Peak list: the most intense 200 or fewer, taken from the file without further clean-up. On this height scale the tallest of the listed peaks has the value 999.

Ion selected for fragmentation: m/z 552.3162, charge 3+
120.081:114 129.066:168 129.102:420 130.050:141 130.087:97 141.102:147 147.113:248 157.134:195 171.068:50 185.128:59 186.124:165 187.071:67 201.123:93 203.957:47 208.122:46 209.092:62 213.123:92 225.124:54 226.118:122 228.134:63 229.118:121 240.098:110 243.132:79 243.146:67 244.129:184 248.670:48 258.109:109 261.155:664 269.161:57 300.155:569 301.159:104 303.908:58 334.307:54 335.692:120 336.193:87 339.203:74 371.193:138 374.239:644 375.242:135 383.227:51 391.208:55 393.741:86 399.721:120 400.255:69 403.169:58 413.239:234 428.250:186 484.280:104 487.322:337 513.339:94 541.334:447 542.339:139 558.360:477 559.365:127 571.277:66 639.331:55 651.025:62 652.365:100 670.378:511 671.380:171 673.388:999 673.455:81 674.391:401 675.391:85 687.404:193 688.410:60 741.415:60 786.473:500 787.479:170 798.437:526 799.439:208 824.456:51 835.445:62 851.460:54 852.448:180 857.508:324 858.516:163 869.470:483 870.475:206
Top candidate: [+57.0215]-KLEIEQALDAILNK (80%); K[+57.0215]LEIEQALDAILNK (5%)
Ion assignments, taking the likeliest candidate:
* 129.102 = y1-18
* 130.087 = y1-17
* 141.102 = b2-18^2+
* 147.113 = y1
* 157.134 = AL-28 internal
* 185.128 = AL internal
* 186.124 = b1
* 187.071 = DA internal
* 201.123 = LD-28 internal
* 225.124 = LE-18 internal
* 228.134 = LN internal
* 229.118 = LD internal
* 240.098 = EQ-18 internal
* 243.132 = LE internal
* 243.146 = y2-18
* 244.129 = y2-17
* 258.109 = EQ internal
* 261.155 = y2
* 300.155 = ALD internal
* 301.159 = ALD internal isotope
* 335.692 = b5^2+
* 336.193 = b5^2+ isotope
* 371.193 = IEQ internal
* 374.239 = y3
* 375.242 = y3 isotope
* 391.208 = b6-17^2+
* 393.741 = y7^2+
* 399.721 = b6^2+
* 400.255 = a3
* 413.239 = LDAI internal
* 428.250 = b3
* 484.280 = y9-18^2+
* 487.322 = y4
* 513.339 = a4
* 541.334 = b4
* 542.339 = b4 isotope
* 558.360 = y5
* 559.365 = y5 isotope
* 652.365 = b5-18
* 670.378 = b5
* 671.380 = b5 isotope
* 673.388 = y6
* 674.391 = y6 isotope
* 675.391 = y6 2nd isotope
* 786.473 = y7
* 787.479 = y7 isotope
* 798.437 = b6
* 799.439 = b6 isotope
* 851.460 = b7-18
* 852.448 = b7-17
* 857.508 = y8
* 858.516 = y8 isotope
* 869.470 = b7
* 870.475 = b7 isotope

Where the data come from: The digest was prepared with trypsin. Mass spectrometer Orbitrap Exploris 480, fragmentation HCD.